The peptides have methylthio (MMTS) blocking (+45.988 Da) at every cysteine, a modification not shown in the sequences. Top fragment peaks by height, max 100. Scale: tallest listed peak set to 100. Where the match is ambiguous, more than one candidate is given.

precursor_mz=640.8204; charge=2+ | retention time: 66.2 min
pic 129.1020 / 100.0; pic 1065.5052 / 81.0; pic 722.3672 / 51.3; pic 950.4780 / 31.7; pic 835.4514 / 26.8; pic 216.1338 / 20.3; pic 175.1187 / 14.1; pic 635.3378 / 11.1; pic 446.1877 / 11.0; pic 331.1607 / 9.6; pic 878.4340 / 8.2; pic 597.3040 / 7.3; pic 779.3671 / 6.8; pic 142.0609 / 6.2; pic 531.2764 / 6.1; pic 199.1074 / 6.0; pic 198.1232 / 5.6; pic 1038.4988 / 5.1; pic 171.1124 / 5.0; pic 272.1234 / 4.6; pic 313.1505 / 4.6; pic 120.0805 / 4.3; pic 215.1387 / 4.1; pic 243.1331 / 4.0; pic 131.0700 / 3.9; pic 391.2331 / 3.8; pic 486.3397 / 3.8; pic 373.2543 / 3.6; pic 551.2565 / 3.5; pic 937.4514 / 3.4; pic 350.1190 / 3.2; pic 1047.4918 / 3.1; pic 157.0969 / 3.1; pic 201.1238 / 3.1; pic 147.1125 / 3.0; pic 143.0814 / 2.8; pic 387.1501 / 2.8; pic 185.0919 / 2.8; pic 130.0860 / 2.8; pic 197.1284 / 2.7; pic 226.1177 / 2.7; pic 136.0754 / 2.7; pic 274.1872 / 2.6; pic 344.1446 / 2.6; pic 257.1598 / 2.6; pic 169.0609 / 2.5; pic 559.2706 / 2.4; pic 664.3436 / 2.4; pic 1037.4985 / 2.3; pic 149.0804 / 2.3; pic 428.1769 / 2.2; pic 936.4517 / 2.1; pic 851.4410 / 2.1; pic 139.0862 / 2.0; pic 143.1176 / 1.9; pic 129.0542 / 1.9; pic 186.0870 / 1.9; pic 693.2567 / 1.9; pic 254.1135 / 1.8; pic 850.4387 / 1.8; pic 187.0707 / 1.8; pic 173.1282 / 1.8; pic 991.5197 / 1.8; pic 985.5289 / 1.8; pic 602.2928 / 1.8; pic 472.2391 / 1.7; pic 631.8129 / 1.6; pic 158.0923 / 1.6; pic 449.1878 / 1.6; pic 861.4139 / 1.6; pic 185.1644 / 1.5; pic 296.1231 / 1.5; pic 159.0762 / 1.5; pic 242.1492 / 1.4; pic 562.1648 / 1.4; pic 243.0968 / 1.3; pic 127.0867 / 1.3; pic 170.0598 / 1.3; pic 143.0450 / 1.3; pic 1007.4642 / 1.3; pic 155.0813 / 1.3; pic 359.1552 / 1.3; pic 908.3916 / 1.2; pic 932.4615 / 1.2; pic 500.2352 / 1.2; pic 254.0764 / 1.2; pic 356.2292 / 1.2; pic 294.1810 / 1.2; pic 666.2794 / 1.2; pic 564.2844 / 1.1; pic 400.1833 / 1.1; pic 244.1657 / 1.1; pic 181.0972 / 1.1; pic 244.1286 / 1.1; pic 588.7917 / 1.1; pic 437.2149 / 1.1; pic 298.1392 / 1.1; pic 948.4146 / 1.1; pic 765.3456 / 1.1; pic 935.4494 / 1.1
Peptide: SKDDISCIVVR
Certainty: high, 99%
Close rivals: none close
Formula: C52H93N15O18S2 | Monoisotopic mass: 1279.6264 Da | Backbone bonds with an ion: 10 of 10 | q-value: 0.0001 | Observed mass: 1279.626 Da | Order not fixed by the main ion series: none
Peak labels:
  158.09 y1-17
  173.13 int(IS-28)
  175.12 y1
  198.12 b2-18
  199.11 b2-17
  201.12 int(IS)
  216.13 b2
  244.13 int(KD)
  257.16 y2-17
  274.19 y2
  313.15 b3-18
  331.16 b3
  344.14 int(DDI)
  350.12 int(ISC)
  356.23 y3-17
  359.16 int(KDD)
  373.25 y3
  428.18 b4-18
  446.19 b4
  449.19 int(SCIV)
  472.24 int(KDDI)
  486.34 y4
  531.28 a5
  559.27 b5
  588.79 y10-17(2+)
  597.30 y10(2+)
  631.81 prec-18(2+)
  635.34 y5
  722.37 y6
  835.45 y7
  908.39 b8
  932.46 y8-18
  950.48 y8
  1047.49 y9-18
  1065.51 y9

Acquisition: Source species: Marchantia polymorpha. Cleavage enzyme: trypsin. Peptides were fragmented with HCD and the spectra were recorded on Orbitrap Exploris 480.